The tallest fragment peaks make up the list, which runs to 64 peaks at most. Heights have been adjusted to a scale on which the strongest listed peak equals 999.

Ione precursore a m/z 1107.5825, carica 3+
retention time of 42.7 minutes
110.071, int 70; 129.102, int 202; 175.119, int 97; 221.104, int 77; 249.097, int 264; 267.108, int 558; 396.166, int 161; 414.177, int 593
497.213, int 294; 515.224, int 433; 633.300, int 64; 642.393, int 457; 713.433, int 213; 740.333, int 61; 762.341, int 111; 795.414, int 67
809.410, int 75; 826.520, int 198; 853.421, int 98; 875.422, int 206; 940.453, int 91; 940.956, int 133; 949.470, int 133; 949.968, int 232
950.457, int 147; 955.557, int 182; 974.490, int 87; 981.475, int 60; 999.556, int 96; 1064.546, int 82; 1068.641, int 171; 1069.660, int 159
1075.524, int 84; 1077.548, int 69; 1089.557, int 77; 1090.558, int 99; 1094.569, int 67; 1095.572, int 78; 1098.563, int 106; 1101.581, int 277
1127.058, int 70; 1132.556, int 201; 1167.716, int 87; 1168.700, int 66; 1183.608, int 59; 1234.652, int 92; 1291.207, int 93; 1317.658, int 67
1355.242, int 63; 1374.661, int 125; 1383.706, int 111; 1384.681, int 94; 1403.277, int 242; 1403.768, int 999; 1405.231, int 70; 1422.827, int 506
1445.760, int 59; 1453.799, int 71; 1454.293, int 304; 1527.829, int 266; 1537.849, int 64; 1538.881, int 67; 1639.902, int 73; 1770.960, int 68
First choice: no reliable match

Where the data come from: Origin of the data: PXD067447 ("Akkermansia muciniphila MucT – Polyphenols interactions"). Organism: Akkermansia muciniphila ATCC BAA-835. Proteolytic enzyme: trypsin. Note that the data were acquired on Orbitrap Exploris 480 with HCD fragmentation.